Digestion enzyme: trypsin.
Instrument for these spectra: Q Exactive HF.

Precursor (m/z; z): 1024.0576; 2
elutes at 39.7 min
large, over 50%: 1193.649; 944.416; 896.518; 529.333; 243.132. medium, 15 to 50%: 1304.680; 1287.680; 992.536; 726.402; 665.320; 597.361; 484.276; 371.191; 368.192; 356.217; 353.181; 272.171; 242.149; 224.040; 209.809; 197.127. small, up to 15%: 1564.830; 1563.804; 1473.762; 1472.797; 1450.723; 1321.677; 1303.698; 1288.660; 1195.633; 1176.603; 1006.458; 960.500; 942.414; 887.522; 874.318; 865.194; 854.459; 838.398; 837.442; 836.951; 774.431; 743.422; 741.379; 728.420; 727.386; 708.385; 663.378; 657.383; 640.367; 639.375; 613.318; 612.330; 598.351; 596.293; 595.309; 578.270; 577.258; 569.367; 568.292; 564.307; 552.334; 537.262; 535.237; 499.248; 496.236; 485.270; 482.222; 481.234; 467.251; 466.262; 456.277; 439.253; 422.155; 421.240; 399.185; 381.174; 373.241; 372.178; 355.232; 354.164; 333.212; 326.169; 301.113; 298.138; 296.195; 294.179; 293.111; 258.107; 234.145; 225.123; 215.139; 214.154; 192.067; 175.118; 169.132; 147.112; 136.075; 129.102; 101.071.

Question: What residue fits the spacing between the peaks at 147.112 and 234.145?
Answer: The match is serine (S): gap 87.033, residue mass 87.032.

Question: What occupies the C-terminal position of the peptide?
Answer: K, lysine.

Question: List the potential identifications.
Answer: LELQLEQPAEPAAQPVVSK [99%]

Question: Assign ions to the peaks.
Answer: 101.071 imm Q, 129.102 y1-H2O, 147.112 y1, 169.132 internal PV-CO, 197.127 internal PV, 214.154 internal LQ-CO, 215.139 a2, 225.123 b2-H2O, 234.145 y2, 242.149 internal LQ, 243.132 b2, 258.107 internal EQ, 296.195 internal PVV, 298.138 internal PAE, 333.212 y3, 353.181 internal ELQ-H2O, 355.232 internal LQL, 356.217 b3, 368.192 internal PAAQ, 371.191 internal ELQ, 456.277 a4, 466.262 b4-H2O, 467.251 b4-NH3, 484.276 b4, 499.248 internal QLEQ, 529.333 y5, 537.262 internal PAEPAA, 569.367 a5, 597.361 b5, 639.375 y6-H2O, 640.367 y6-NH3, 657.383 y6, 708.385 b6-H2O, 726.402 b6, 728.420 y7, 837.442 b7-NH3, 854.459 b7, 896.518 y9, 1193.649 y12, 1303.698 y13-H2O, 1304.680 y13-NH3

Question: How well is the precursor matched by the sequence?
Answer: Calc. m/z 1024.0571, error +0.5 ppm.

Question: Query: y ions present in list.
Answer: y1, y2, y3, y5, y6, y7, y9 and y12.

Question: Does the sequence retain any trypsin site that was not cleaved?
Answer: No.